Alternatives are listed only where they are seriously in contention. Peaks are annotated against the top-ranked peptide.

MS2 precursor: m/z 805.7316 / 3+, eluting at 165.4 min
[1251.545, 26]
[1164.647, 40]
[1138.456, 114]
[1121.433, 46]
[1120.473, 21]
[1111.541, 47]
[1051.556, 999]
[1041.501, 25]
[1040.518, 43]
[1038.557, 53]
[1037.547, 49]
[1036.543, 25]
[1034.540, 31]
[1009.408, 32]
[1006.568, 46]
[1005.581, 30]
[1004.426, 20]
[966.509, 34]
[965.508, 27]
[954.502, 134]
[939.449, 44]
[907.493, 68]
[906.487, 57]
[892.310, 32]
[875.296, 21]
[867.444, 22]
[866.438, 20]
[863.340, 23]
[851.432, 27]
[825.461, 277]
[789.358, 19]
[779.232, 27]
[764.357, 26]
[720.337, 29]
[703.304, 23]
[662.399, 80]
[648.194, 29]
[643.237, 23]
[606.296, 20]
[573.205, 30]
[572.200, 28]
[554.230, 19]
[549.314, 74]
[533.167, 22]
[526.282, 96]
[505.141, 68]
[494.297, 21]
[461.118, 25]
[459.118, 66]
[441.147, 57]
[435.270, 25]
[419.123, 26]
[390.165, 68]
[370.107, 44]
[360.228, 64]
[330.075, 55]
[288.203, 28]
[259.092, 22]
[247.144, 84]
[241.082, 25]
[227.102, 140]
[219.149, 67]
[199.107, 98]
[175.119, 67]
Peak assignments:
y_1+ 175.119
internal-PE-CO 199.107
a_2+ 219.149
internal-PE 227.102
internal-EE-H2O 241.082
b_2+ 247.144
internal-EE 259.092
y_2+ 288.203
b_3+ 360.228
internal-PEY 390.165
internal-C(+57.02)EE 419.123
y_3+ 435.270
y_8++ 526.282
internal-NC(+57.02)EE 533.167
y_4+ 549.314
b_5+ 606.296
y_5+ 662.399
b_6+ 720.337
internal-PEYLNF 764.357
y_6+ 825.461
b_7-NH3+ 863.340
y_7+ 954.502
b_8+ 1009.408
y_8+ 1051.556
b_9-NH3+ 1121.433
b_9+ 1138.456
y_9+ 1164.647
b_10+ 1251.545
Ranking:
* VFIMDNC(+57.02)EELIPEYLNFIR [0.99]
Elemental formula: C110H167N25O32S2
Calculated monoisotopic mass: 2414.1650 Da
Mass error: +3.3 ppm
Explained intensity: 68%
Bonds covered: 15 of 18
Source protein: Heat shock protein HSP 90-alpha (Hsp90aa1, P07901)
Position in protein: 369-387
Residues the ladder does not order: V1-F2, M4-D5, C7-E8

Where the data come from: In terms of species, the sample is from Mus musculus. Proteins were subjected to digestion with trypsin. Spectra were recorded on Q Exactive Plus using HCD fragmentation.